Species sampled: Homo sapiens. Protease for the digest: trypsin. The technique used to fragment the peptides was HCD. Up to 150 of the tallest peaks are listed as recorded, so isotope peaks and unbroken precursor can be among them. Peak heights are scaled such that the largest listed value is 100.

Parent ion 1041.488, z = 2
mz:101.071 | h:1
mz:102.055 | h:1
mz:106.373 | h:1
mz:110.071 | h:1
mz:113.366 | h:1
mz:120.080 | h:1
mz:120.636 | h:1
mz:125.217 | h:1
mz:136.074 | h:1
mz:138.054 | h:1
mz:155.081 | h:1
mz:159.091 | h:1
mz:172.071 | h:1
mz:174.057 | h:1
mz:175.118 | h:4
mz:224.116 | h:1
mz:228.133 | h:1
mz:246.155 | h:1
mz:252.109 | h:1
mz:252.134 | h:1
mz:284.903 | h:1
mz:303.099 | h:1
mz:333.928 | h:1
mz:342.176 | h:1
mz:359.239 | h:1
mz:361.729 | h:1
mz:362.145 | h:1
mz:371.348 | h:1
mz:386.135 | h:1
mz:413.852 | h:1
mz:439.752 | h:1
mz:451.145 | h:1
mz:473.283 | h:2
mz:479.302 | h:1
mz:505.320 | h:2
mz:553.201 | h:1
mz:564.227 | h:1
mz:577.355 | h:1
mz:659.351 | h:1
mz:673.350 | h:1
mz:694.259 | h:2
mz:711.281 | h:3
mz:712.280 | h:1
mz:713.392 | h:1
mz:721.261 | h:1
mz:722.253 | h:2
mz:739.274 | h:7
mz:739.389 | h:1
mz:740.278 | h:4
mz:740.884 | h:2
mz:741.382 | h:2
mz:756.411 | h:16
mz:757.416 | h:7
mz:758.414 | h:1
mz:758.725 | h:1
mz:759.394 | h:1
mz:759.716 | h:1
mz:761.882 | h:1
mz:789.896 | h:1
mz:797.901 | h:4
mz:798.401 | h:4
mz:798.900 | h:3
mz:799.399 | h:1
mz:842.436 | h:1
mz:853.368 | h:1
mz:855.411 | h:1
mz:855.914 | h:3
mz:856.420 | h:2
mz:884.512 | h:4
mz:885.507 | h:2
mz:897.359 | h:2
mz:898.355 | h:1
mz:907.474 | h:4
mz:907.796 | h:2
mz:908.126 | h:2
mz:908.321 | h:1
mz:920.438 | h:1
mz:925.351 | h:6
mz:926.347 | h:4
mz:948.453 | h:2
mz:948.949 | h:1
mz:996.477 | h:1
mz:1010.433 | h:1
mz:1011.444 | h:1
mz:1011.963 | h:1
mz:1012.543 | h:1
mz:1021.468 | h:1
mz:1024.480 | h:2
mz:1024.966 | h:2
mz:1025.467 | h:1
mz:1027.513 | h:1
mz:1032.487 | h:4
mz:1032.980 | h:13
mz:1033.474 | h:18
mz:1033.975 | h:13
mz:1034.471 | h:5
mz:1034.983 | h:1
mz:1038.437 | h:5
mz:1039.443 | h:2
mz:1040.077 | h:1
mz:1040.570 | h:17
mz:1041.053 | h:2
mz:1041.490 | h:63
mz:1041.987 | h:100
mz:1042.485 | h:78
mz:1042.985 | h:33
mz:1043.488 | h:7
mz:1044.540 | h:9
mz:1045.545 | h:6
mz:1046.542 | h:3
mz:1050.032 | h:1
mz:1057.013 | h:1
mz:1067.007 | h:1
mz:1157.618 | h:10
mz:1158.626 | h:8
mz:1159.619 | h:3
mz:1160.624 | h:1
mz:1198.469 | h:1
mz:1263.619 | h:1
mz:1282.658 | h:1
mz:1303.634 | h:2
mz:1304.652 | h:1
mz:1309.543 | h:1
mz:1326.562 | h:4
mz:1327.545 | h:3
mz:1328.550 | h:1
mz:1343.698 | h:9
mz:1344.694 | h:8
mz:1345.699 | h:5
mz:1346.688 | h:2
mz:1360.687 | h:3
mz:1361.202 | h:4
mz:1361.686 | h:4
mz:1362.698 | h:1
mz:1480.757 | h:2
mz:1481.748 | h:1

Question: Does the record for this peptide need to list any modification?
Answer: Yes, as follows: carbamidomethylation on C9.

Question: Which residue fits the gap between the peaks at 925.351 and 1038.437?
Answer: Gap of 113.086 observed, consistent with residue mass 113.084 for leucine or isoleucine (L/I).

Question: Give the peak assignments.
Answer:
175.118 y1 +R
246.155 y2 +A
359.239 y3 +L
473.283 y4 +N
659.351 y5 +W
756.411 y6 +P
884.512 y7 +K
1044.540 y8 +C[+57.0215]
1157.618 y9 +I
1343.698 y10 +W
1480.757 y11 +H
740.884 y11^2+
797.901 y12^2+ +N
855.411 y13^2+ +D
948.453 y15^2+ +GE
739.274 b6
925.351 b7 +W
1038.437 b8 +I
1198.469 b9 +C[+57.0215]
1326.562 b10 +K
739.389 y6-NH3
1027.513 y8-NH3
721.261 b6-H2O
722.253 b6-NH3
908.321 b7-NH3
1309.543 b10-NH3
853.368 b13-H2O^2+
711.281 a6
897.359 a7
1032.487 parent-H2O^2+
1032.980 parent-NH3^2+
1041.490 parent^2+
228.133 internal NL
252.109 internal NH
102.055 imm E
110.071 imm H
159.091 imm W
712.280 a6 M+1
740.278 b6 M+1
741.382 y11^2+ M+1
757.416 y6 M+1
758.414 y6 M+2
798.401 y12^2+ M+1
798.900 y12^2+ M+2
799.399 y12^2+ M+3
898.355 a7 M+1
926.347 b7 M+1
948.949 y15^2+ M+1
1033.474 parent-NH3^2+ M+1
1033.975 parent-NH3^2+ M+2
1034.471 parent-NH3^2+ M+3
1039.443 b8 M+1
1041.987 parent^2+ M+1
1042.485 parent^2+ M+2
1042.985 parent^2+ M+3
1045.545 y8 M+1
1046.542 y8 M+2
1158.626 y9 M+1
1344.694 y10 M+1
1345.699 y10 M+2
1481.748 y11 M+1

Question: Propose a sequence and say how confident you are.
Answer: WGEDNHWIC[+57.0215]KPWNLAR, 99%